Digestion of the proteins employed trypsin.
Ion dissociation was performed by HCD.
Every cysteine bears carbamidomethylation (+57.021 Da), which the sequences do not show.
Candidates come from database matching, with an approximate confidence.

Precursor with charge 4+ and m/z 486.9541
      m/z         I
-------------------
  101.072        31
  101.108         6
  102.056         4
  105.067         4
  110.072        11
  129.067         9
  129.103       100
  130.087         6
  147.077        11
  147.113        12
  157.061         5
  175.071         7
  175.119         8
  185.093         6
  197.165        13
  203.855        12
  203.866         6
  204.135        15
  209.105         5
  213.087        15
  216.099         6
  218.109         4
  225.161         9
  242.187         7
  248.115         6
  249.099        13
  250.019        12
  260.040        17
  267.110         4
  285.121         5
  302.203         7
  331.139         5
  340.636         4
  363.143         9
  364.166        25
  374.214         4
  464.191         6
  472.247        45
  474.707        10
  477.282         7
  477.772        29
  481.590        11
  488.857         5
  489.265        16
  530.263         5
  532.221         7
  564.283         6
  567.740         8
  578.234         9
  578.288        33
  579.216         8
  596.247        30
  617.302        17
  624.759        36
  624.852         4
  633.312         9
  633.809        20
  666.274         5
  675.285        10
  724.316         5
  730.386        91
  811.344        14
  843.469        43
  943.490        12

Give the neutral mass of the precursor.
Taking the proton mass 1.00728 off the m/z and then multiplying by 4 gives 1943.787 Da.

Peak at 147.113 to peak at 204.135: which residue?
Taking the difference yields 57.022, in agreement with glycine (G), residue mass 57.021.

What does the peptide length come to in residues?
Peptide length = 18 residues.

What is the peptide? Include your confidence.
QHNTDTGGADHSCSICGK
Conf.: 0.99

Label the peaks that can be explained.
101.072 a1
101.108 Imm-K
110.072 Imm-H
129.103 y1-H2O
130.087 y1-NH3
147.113 y1
204.135 y2
216.099 int. TGG
248.115 b2-H2O
249.099 b2-NH3
340.636 b6-NH3 2+
363.143 b3-NH3
364.166 y3
464.191 b4-NH3
474.707 y8 2+
532.221 y9 2+
564.283 y5
567.740 b11 2+
578.234 b5-H2O
579.216 b5-NH3
596.247 b5
624.759 y12 2+
666.274 y13-H2O 2+
675.285 y13 2+
724.316 y6
811.344 b8
Likely also present: KILENAQR/2 at m/z 486.29, with y1 175.119, b2 242.187, y3 374.214, y5 617.302, y6 730.386, y7 843.469